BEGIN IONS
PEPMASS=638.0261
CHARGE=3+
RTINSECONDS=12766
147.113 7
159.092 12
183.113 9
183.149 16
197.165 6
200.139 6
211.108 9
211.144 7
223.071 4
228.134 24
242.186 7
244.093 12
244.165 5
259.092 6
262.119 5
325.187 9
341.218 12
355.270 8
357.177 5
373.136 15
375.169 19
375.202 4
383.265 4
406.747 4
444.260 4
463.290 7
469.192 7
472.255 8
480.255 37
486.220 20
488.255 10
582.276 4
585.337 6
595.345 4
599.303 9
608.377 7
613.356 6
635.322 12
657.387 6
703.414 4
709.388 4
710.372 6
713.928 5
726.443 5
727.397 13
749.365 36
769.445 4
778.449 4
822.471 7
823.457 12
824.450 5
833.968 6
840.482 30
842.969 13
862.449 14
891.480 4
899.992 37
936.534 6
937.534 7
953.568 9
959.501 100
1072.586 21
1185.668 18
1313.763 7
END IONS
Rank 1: INEEIKLLPINFLC[+125.0477]K
Confidence in the match: confident, 99%
Backbone bonds with an ion: 14 of 14
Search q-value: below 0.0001
Source protein: Transcription elongation factor SPT5 (Spt5, Q9V460)
Observed mass: 1911.056 Da
Ions assigned: 147.113 -> y1, 375.169 -> y2, 488.255 -> y3, 635.322 -> y4, 749.365 -> y5, 862.449 -> y6, 959.501 -> y7, 480.255 -> y7²⁺, 1072.586 -> y8, 1185.668 -> y9, 1313.763 -> y10, 657.387 -> y10²⁺, 713.928 -> y11²⁺, 778.449 -> y12²⁺, 842.969 -> y13²⁺, 899.992 -> y14²⁺, 228.134 -> b2, 357.177 -> b3, 486.220 -> b4, 599.303 -> b5, 727.397 -> b6, 840.482 -> b7, 953.568 -> b8, 769.445 -> b13²⁺, 833.968 -> y13-H2O²⁺, 891.480 -> y14-NH3²⁺, 211.108 -> b2-NH3, 469.192 -> b4-NH3, 582.276 -> b5-NH3, 709.388 -> b6-H2O, 710.372 -> b6-NH3, 822.471 -> b7-H2O, 823.457 -> b7-NH3, 936.534 -> b8-NH3, 200.139 -> a2, 183.149 -> internal LP-CO, 211.144 -> internal LP, 242.186 -> internal IK, 244.093 -> internal NE, 259.092 -> internal EE, 262.119 -> internal NF, 325.187 -> internal PIN, 355.270 -> internal IKL, 373.136 -> internal NEE, 375.202 -> internal INF, 472.255 -> internal PINF, 585.337 -> internal PINFL

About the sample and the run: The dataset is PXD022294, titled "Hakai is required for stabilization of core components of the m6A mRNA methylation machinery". Sample organism: Drosophila melanogaster. The sample was digested using trypsin. Peptides were fragmented with HCD and the spectra were recorded on Q Exactive Plus.